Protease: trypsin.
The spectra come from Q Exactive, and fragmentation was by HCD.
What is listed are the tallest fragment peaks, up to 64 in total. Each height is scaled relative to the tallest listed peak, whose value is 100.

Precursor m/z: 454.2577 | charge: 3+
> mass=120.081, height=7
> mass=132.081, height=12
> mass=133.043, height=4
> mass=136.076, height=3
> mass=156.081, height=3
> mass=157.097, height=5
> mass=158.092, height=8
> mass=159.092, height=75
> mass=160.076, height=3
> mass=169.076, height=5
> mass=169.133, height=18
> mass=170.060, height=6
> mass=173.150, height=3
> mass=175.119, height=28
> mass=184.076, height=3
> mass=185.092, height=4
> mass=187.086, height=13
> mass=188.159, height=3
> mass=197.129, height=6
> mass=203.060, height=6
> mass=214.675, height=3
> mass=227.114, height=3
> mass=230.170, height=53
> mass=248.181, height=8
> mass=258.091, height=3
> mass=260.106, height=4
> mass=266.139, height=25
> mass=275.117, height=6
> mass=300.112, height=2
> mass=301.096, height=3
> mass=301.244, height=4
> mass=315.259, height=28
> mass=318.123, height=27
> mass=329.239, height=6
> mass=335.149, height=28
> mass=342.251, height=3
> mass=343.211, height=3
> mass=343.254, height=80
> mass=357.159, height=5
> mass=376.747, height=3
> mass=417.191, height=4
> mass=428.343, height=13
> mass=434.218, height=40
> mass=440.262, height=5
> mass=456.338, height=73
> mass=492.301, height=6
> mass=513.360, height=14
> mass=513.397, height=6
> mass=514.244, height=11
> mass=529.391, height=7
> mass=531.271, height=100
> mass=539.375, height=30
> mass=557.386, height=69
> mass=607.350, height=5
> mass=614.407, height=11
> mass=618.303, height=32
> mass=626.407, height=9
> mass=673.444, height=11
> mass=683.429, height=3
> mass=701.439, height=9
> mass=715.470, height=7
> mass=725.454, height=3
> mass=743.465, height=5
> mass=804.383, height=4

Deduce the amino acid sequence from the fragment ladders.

The precursor ion at m/z 454.2577 carries charge 3+, so its neutral mass is 1359.751 Da.

y ladder, starting at 19.018 for water plus a proton, read from the C-terminus:
y1 175.119: +156.101 = R
y2 335.149: +160.030 = C(+57.02)
y3 434.218: +99.069 = V
y4 531.271: +97.053 = P
y5 618.303: +87.032 = S
y6 804.383: +186.080 = W
Last y ion to MH+: 556.38 = a gap of unknown composition

b series (read from the N-terminus; start 1.007, a proton):
b1 343.254: +342.247 = L/I with the terminal +229.16
b2 456.338: +113.084 = L/I
b3 557.386: +101.048 = T
b4 743.465: +186.079 = W

With a calculated mass of 1359.754 Da, [+229.1629]-LITWSPVC[+57.0215]R is the matched peptide. The steps do not tell L from I, so the letters chosen there are not shown by the ladders.

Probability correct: 0.99
Peak identities: 531.271 = y4+, 343.254 = b1+, 159.092 = imm W, 456.338 = b2+, 557.386 = b3+, 230.170 = tag ion, 434.218 = y3+, 618.303 = y5+, 539.375 = b3-H2O+, 175.119 = y1+, 315.259 = a1+, 335.149 = y2+, 318.123 = y2-NH3+, 266.139 = y4++, 169.133 = int(PV-CO), 428.343 = a2+, 514.244 = y4-NH3+, 158.092 = y1-NH3+, 529.391 = a3+, 715.470 = a4+, 197.129 = int(PV), 357.159 = int(PVC[+57.0215]), 743.465 = b4+, 157.097 = int(SP-CO), 417.191 = y3-NH3+, 804.383 = y6+, 260.106 = int(VC[+57.0215]), 185.092 = int(SP), 133.043 = imm C(cam), 725.454 = b4-H2O+